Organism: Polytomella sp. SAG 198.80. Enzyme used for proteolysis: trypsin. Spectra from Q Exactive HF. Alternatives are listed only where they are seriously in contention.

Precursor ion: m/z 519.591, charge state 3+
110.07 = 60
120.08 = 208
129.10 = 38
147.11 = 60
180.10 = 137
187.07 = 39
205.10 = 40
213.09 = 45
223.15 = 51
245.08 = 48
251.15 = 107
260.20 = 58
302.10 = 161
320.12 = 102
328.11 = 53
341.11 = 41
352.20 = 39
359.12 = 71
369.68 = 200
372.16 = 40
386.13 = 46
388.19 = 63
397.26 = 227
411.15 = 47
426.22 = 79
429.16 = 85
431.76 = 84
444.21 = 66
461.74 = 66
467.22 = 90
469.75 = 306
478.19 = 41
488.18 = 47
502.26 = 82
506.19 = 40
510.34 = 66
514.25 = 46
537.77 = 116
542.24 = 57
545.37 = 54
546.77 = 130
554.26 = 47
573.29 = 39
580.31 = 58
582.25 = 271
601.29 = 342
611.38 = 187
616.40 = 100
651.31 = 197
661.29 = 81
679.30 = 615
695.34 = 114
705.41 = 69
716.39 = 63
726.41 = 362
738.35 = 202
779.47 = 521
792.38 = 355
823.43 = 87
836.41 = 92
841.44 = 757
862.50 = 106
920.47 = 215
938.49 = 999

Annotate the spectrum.
147.11: y1 +K, 260.20: y2 +I, 397.26: y3 +H, 510.34: y4 +I, 611.38: y5 +T, 726.41: y6 +D, 841.44: y7 +D, 938.49: y8 +P, 469.75: y8^2, 205.10: b2 +FG, 320.12: b3 +D, 506.19: b5 +EG, 129.10: y1-18, 823.43: y7-18, 920.47: y8-18, 488.18: b5-18, 478.19: a5, 187.07: internal EG, 213.09: internal PD, 223.15: internal IH-28, 245.08: internal DE, 251.15: internal IH, 302.10: internal GDE, 328.11: internal PDD, 352.20: internal TIH, 359.12: internal GDEG, 429.16: internal PDDT, 467.22: internal DTIH, 542.24: internal PDDTI, 679.30: internal PDDTIH, 110.07: immonium H, 120.08: immonium F

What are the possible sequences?
FGDEGLPDDTIHIK
Confidence: 99%

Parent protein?
Glutamine amidotransferase type-2 domain-containing protein (PPAR00522_LOCUS19650, A0A7S0VRE8, Polytomella parva), residues 1401 to 1414; the same sequence is also encoded elsewhere (other genes: 2).